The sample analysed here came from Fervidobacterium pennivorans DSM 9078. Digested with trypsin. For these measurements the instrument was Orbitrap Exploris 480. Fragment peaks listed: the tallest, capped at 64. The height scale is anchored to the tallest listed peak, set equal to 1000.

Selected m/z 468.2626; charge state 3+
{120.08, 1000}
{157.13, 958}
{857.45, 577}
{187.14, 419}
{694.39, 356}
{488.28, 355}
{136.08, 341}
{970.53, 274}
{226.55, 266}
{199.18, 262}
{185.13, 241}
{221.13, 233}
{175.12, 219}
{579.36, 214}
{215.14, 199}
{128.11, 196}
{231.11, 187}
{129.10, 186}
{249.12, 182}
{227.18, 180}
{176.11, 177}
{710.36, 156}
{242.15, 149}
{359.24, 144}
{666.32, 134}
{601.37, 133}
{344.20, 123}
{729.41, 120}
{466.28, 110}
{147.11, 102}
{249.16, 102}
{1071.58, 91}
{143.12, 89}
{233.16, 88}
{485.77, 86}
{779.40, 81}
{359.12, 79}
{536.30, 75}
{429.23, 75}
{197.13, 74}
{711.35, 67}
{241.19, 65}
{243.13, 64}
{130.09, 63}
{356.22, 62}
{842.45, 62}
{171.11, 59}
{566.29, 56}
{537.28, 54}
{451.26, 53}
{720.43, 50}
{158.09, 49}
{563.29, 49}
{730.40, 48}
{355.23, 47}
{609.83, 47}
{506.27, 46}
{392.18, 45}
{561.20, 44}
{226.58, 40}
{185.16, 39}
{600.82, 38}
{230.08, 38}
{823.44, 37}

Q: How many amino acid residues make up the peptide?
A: The peptide has 11 residues.

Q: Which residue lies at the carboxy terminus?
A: K, lysine.

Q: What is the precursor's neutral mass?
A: 1401.766 Da, found by subtracting 1.00728 from the m/z and multiplying the difference by 3.

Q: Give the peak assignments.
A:
- 147.11: y1 +K
- 466.28: y3 +YR
- 579.36: y4 +I
- 694.39: y5 +D
- 857.45: y6 +Y
- 429.23: y6²⁺
- 970.53: y7 +L
- 485.77: y7²⁺
- 1071.58: y8 +T
- 536.30: y8²⁺
- 609.83: y9²⁺ +F
- 185.13: b2 +AL
- 129.10: y1-H2O
- 130.09: y1-NH3
- 600.82: y9-H2O²⁺
- 157.13: a2
- 187.14: int. TL-CO
- 197.13: int. TL-H2O
- 215.14: int. TL
- 221.13: int. FT-CO
- 231.11: int. FT-H2O
- 249.12: int. FT
- 392.18: int. LYD
- 120.08: F immonium
- 136.08: Y immonium

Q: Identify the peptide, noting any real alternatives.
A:
#1 ALFTLYDIYRK, firm, 99%

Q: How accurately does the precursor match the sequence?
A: Calc. m/z 468.2625, error +0.2 ppm.

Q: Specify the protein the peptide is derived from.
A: Glycine--tRNA ligase alpha subunit (glyQ, H9UCQ6), residues 208 to 218.

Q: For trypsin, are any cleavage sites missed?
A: The peptide has 1, after R10.